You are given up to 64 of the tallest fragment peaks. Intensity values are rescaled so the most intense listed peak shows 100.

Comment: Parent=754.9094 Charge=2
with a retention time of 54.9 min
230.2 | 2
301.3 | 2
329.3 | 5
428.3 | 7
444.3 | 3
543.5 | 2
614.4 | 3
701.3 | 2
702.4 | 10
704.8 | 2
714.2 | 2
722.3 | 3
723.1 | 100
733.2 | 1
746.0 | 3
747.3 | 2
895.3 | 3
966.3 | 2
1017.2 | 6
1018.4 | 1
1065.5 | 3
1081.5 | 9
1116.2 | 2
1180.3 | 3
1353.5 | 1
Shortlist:
* [+229.1629]-VVPSYM[+15.9949]QAVNR (confidence 60%)
Neutral mass: 1507.804 Da
Identified fragments: 1081.5 y9 | 329.3 b1 | 428.3 b2 | 966.3 y8-H2O | 301.3 a1 | 746.0 precursor-H2O 2+

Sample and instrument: Sample organism: Homo sapiens. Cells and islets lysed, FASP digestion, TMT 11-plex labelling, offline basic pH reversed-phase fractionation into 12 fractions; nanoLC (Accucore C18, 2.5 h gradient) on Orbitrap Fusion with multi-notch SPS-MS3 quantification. Sample details: run type: fraction series; material: hiPSC-derived pancreatic endocrine cells and adult pancreatic islets (mixed in TMT pool); extract: basic pH reversed-phase peptide fraction. The peptides come from proteins digested with trypsin. Instrument: Orbitrap Fusion; fragmentation: CID. Expect fragment mass errors of up to 0.5 m/z.